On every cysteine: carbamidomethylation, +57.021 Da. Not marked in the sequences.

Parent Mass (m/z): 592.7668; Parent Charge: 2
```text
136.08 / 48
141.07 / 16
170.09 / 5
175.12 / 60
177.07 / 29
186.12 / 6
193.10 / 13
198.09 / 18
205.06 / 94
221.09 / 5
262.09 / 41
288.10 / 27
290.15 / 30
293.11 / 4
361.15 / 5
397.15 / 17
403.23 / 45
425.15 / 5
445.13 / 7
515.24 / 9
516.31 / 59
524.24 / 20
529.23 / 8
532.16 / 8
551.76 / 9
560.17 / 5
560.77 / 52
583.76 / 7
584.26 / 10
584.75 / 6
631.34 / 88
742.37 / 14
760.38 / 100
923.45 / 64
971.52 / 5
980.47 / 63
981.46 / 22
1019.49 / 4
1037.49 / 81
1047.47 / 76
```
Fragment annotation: y1+ at 175.12; y2+ at 290.15; y3+ at 403.23; y4+ at 516.31; y5+ at 631.34; y6+ at 760.38; y7+ at 923.45; y8+ at 980.47; y9+ at 1037.49; b2+ at 205.06; b3+ at 262.09; b4+ at 425.15; y6-H2O+ at 742.37; y9-H2O+ at 1019.49; b2-CH4SO+ at 141.07; b3-CH4SO+ at 198.09; b4-CH4SO+ at 361.15; a2+ at 177.07; a4+ at 397.15; precursor-CH4SO++ at 560.77; precursor-H2O++ at 583.76; int. GY-CO at 193.10; int. GY at 221.09; int. YE at 293.11; imm Y at 136.08
Sequences that fit:
1. M[Oxidation]GGYEDILDR - 99%
Modified residues: oxidation on M1
Calculated mass: 1183.5179 Da
Mass error: +0.9 ppm
Intensity explained: 81%
Backbone bonds with an ion: 9 of 9
From protein: Vitellogenin domain-containing protein (RvY_01091-1, A0A1D1UL60)
Protein positions: 860-869
Taxon: Ramazzottius varieornatus
Neutral mass: 1183.519 Da
Residues whose order the peaks leave open: none

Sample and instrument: The study covers Ramazzottius varieornatus and Hypsibius exemplaris. Sample conditions: material: storage cells; treatment: starved 48 h. Enzyme: trypsin. Acquisition details: instrument Orbitrap Exploris 480, fragmentation HCD.